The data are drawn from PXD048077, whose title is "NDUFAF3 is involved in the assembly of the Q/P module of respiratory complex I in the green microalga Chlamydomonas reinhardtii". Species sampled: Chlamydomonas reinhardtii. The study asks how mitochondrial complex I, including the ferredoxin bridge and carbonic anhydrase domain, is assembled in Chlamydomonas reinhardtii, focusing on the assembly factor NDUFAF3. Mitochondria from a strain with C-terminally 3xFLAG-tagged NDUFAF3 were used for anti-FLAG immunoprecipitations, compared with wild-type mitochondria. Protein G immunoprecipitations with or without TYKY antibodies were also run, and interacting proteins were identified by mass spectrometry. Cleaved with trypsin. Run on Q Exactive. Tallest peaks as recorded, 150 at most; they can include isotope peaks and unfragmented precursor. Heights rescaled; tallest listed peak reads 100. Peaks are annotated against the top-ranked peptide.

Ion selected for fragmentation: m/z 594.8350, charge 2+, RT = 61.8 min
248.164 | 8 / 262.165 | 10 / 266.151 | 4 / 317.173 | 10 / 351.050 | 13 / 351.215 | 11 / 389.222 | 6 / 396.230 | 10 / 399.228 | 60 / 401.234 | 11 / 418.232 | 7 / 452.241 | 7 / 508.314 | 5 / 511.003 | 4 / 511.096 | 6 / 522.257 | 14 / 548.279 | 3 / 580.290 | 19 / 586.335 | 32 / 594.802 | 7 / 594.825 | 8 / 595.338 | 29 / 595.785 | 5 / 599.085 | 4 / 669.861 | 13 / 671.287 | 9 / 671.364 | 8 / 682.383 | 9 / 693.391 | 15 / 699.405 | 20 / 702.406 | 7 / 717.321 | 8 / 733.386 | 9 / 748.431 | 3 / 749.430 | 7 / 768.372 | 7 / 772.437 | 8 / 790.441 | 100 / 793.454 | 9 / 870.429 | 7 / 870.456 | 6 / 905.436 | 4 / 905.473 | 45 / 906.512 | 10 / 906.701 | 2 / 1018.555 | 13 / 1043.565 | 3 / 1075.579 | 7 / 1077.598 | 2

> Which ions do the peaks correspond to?
- 248.164: y_2
- 508.314: y_4
- 693.391: y_6
- 790.441: y_7
- 905.473: y_8
- 1018.555: y_9
- 1075.579: y_10
- 399.228: b_4
- 772.437: y_7-H2O

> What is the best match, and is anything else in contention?
1. LGIDPGQLFTK: 99%

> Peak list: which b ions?
b4.

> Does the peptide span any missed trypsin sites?
The peptide contains none.

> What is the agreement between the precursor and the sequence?
By calculation the m/z is 594.8348, which means an error of +0.4 ppm.